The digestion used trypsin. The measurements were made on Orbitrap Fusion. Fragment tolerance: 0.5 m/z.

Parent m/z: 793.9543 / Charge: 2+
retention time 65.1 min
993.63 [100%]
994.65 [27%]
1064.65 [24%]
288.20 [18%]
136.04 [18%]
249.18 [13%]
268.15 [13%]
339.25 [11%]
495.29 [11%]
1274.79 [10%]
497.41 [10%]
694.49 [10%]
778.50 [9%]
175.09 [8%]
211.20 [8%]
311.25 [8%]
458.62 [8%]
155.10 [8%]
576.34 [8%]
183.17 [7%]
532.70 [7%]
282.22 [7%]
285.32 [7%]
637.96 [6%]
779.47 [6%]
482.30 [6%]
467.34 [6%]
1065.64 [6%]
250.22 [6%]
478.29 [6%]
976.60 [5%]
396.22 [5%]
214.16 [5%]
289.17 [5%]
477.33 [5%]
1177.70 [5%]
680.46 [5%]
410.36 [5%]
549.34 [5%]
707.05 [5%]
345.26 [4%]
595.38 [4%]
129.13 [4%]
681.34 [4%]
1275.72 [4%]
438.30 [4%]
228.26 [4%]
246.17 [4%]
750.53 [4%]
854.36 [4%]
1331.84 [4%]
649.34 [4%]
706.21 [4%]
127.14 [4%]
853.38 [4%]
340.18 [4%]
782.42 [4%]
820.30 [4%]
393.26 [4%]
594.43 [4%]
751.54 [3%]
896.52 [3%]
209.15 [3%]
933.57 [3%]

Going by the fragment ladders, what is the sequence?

Precursor record: m/z 793.9543 | charge 2+ | neutral mass 1585.894 Da.

Here is the y series, read from the C-terminus and starting from water plus a proton (19.018):
y1 175.09: +156.07 = R
y2 246.17: +71.08 = A
y3 345.26: +99.09 = V
y4 482.30: +137.04 = H
y5 595.38: +113.08 = L/I
y6 694.49: +99.11 = V
y8 896.52: +202.03 = a gap that could be A + M, or D + S, or T + T
y9 993.63: +97.11 = P
y10 1064.65: +71.02 = A
y11 1177.70: +113.05 = L/I
y12 1274.79: +97.09 = P
y13 1331.84: +57.05 = G
MH+ exceeds the last y ion by 255.06, corresponding to a gap that could be R + V

b fragments, read from the N-terminus, starting with one proton (1.007):
b ion 410.36: +409.35 = residues not identified by this step
b ion 594.43: +184.07 = a gap that could be A + L/I, or P + S
b ion 778.50: +184.07 = a gap that could be A + L/I, or P + S

From b 778.50, y 896.52 and the neutral mass: 87.11 = S
From b 778.50, y 694.49 and the neutral mass: 114.92 = D

So far the sequence reads <gap 255.06>GPLAPSDVLHVAR, with masses in place of the unread parts. L = Leu or Ile.

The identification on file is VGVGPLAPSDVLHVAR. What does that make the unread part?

Gap 255.06 -> VGV (255.158)
The whole peptide comes to 1585.894 Da, against 1585.894 measured.

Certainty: 99%
Matched peaks: 129.13 -> a2; 175.09 -> y1; 246.17 -> y2; 285.32 -> a4; 345.26 -> y3; 410.36 -> b5; 482.30 -> y4; 495.29 -> a6; 497.41 -> y9++; 576.34 -> b7-H2O; 594.43 -> b7; 595.38 -> y5; 637.96 -> y12++; 694.49 -> y6; 750.53 -> a9; 778.50 -> b9; 896.52 -> y8; 976.60 -> y9-NH3; 993.63 -> y9; 994.65 -> y9 iso1; 1064.65 -> y10; 1065.64 -> y10 iso1; 1177.70 -> y11; 1274.79 -> y12; 1275.72 -> y12 iso1; 1331.84 -> y13